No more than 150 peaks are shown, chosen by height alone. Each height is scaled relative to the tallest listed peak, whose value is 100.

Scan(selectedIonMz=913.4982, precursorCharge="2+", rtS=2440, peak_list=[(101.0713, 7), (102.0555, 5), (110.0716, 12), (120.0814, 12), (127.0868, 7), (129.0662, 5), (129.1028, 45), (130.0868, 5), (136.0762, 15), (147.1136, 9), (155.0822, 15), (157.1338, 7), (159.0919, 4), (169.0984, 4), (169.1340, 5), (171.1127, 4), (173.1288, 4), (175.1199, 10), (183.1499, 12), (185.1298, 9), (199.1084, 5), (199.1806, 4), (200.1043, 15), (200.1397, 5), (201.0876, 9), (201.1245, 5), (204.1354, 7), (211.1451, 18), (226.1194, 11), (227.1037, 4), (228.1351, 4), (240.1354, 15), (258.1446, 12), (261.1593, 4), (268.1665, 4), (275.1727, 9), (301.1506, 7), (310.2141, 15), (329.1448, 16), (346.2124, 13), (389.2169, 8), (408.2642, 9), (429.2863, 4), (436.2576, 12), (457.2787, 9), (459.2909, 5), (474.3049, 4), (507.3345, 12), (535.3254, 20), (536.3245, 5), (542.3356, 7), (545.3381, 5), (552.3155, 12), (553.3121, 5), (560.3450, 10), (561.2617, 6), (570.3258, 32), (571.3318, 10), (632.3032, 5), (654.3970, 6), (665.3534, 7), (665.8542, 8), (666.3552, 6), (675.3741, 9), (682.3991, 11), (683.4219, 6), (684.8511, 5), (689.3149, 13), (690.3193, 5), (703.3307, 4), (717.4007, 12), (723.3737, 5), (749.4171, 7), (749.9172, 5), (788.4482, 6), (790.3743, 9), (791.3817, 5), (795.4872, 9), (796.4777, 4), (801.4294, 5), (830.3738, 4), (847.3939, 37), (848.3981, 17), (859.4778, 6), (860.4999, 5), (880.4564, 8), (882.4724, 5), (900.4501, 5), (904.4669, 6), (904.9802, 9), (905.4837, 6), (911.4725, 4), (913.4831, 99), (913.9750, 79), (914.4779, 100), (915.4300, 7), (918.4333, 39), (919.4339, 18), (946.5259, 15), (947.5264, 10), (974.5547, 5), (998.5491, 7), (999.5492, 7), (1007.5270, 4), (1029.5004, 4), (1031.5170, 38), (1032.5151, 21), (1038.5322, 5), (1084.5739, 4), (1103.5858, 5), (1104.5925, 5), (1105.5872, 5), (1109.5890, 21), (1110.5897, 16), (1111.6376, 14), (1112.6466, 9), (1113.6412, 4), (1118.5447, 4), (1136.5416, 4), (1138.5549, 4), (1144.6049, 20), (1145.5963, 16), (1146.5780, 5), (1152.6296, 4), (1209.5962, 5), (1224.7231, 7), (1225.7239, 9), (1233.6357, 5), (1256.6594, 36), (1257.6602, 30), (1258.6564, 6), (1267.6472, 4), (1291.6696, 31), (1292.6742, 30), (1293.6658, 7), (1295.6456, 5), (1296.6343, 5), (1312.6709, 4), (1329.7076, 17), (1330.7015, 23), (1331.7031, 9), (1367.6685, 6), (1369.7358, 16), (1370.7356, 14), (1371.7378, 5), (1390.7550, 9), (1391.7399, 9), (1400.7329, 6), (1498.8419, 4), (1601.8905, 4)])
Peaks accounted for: 147.1136 y1 +K, 204.1354 y2 +G, 275.1727 y3 +A, 389.2169 y4 +N, 561.2617 y6 +GD, 632.3032 y7 +A, 790.3743 y9 +TG, 847.3939 y10 +G, 918.4333 y11 +A, 1031.5170 y12 +I, 1144.6049 y13 +I, 1291.6696 y14 +F, 155.0822 b2 +GP, 226.1194 b3 +A, 436.2576 b5 +PL, 535.3254 b6 +V, 682.3991 b7 +F, 795.4872 b8 +I, 129.1028 y1-H2O, 130.0868 y1-NH3, 258.1446 y3-NH3, 830.3738 y10-NH3, 127.0868 a2, 408.2642 a5, 507.3345 a6, 654.3970 a7, 904.9802 p-NH3++, 310.2141 PLV internal, 120.0814 imm F, 536.3245 b6 M+1, 791.3817 y9 M+1, 848.3981 y10 M+1, 905.4837 p-NH3++ M+1, 919.4339 y11 M+1, 1032.5151 y12 M+1, 1292.6742 y14 M+1
Suggested sequence: GPAPLVFIIAGTGAGDNAGK [secure, 99%]
Modified residues: none
Calculated mass: 1824.9734 Da
Error: +4.6 ppm
Share of listed intensity explained: 31%
Protein: AB hydrolase-1 domain-containing protein (DVU_3157, Q726F1)
Residues: 122-141
Protein's organism: Nitratidesulfovibrio vulgaris
Observed mass: 1824.982 Da
Probably co-isolated: IADTLGLDKALIIAPEENTTLALSVR, 3+, precursor 913.19. Ions: 175.1199 y1, 185.1298 b2, 474.3049 y4, 1111.6376 b11, 1224.7231 b12, 1329.7076 y12

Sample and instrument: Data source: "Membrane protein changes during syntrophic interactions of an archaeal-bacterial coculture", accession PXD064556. Species in the dataset: Nitratidesulfovibrio vulgaris str. Hildenborough and Methanococcus maripaludis S2. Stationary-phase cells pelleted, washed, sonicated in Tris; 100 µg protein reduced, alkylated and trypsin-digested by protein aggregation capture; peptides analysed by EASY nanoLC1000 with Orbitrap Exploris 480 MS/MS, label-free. Recorded for this sample: material: whole cells; medium: CCMA medium, anaerobic, 37 °C; time: stationary phase. The digesting enzyme was trypsin. Instrument: Orbitrap Exploris 480 (fragmentation by HCD).